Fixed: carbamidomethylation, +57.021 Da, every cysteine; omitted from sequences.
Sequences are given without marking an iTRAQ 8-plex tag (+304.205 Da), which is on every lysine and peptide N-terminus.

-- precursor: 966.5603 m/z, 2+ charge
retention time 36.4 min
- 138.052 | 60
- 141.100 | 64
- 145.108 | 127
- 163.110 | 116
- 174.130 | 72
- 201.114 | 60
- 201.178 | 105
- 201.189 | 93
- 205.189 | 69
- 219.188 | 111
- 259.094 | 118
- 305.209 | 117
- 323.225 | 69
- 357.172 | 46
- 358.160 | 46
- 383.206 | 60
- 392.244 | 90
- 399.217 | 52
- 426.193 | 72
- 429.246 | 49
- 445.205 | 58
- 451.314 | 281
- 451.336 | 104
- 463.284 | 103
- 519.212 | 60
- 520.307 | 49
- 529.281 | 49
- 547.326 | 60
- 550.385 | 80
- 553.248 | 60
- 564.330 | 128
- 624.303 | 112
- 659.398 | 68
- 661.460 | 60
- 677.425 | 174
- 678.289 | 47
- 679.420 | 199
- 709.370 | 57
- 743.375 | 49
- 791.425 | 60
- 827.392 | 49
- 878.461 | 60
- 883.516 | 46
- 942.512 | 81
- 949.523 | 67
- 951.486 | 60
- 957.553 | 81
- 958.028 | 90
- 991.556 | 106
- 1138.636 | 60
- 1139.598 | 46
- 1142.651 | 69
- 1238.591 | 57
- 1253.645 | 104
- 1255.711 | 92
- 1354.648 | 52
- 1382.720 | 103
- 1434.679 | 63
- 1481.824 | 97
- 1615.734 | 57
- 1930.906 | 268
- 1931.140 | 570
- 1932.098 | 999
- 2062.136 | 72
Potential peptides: {"SATINSIFDEVK": "confident"}
Mods: only the fixed ones; Error: +12.2 ppm; Bonds covered: 9 of 11; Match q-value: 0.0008; Precursor neutral mass: 1931.106 Da; Order not fixed by the main ion series: N5-I7
Peak identities: 392.244 -> b1, 451.314 -> y1, 463.284 -> b2, 550.385 -> y2, 564.330 -> b3, 659.398 -> b4-H2O, 677.425 -> b4, 679.420 -> y3, 957.553 -> p-H2O(2+), 958.028 -> p-NH3(2+), 991.556 -> b7, 1138.636 -> b8, 1253.645 -> b9, 1382.720 -> b10

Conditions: Biological source: Arachis hypogaea. Sample details: run type: fraction series; material: shell; extract: high-pH reversed-phase peptide fraction; itraq channels: mixed treatment conditions. Proteolysis: trypsin. Measured on TripleTOF 5600.